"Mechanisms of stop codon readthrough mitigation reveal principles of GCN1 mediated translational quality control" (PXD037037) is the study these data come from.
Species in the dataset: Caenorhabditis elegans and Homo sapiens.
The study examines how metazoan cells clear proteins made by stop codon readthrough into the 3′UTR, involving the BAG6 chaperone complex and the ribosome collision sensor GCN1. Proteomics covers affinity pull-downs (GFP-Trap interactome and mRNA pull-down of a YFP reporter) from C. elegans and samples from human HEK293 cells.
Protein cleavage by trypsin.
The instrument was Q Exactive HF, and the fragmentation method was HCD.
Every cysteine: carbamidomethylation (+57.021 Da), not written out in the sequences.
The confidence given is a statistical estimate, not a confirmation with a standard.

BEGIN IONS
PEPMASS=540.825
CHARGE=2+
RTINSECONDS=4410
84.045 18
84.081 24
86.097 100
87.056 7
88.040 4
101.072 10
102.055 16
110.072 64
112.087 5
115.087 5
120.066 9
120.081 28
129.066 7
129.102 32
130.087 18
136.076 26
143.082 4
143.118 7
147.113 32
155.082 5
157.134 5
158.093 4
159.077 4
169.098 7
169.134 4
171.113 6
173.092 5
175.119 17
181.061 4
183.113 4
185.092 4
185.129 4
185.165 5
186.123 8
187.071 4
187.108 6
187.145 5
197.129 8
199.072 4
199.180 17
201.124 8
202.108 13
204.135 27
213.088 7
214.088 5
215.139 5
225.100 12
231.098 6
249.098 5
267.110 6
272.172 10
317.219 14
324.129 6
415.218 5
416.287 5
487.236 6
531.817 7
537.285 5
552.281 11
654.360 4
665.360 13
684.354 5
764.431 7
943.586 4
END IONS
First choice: HSVEVIVLGK - 0.99
PTMs: none
Elemental formula: C49H85N13O14
Theoretical neutral mass: 1079.6339 Da
Share of listed intensity explained: 59%
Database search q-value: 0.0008
Source protein: Twitchin (unc-22, Q23551)
Position in protein: 2470-2479
Protein's organism: Caenorhabditis elegans
Fragment ions: y1 = 147.113, y2 = 204.135, y3 = 317.219, y4 = 416.287, y9 = 943.586, b2 = 225.100, b5 = 552.281, b6 = 665.360, b7 = 764.431, y1-H2O = 129.102, y1-NH3 = 130.087, y2-H2O = 186.123, y2-NH3 = 187.108, prec-H2O^2 = 531.817, LG-CO internal = 143.118, LG internal = 171.113, SVEV internal = 415.218, immonium E-H2O = 84.045, immonium K-NH3 = 84.081, immonium L/I = 86.097, immonium E = 102.055, immonium H = 110.072